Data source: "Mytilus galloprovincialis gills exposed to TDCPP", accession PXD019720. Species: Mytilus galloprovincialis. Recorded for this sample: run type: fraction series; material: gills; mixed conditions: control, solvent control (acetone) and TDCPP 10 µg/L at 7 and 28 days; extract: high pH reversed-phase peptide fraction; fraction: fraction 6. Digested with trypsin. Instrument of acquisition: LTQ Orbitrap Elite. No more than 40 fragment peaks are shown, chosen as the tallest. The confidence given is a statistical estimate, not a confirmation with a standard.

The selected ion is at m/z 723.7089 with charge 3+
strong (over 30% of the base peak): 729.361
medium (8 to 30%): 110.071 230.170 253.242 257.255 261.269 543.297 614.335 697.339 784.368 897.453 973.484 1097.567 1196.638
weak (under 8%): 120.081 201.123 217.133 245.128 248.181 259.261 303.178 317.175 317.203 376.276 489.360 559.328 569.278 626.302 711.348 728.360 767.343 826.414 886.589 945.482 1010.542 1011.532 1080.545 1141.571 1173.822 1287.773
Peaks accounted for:
  303.178 y2
  569.278 y4
  626.302 y5
  697.339 y6
  784.368 y7
  897.453 y8
  1010.542 y9
  1097.567 y10
  1196.638 y11
  317.203 b1
  543.297 b3
  614.335 b4
  729.361 b5
  826.414 b6
  973.484 b7
  767.343 y7-NH3
  1080.545 y10-NH3
  711.348 b5-H2O
  1141.571 b9-H2O
  945.482 a7
  201.123 internal SL
  217.133 internal PF-CO
  245.128 internal PF
  110.071 imm. H
  120.081 imm. F
  230.170 whole tag
Leading candidate: [TMT6plex]-SPEADPFVSLLSAGHEQR, probability 0.99
Mods: a TMT 6/10/11-plex tag on the N-terminus
Matched intensity: 77%
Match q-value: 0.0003
Neutral mass: 2168.105 Da
Order not shown by the fragments: P2-E3, H15-E16, Q17-R18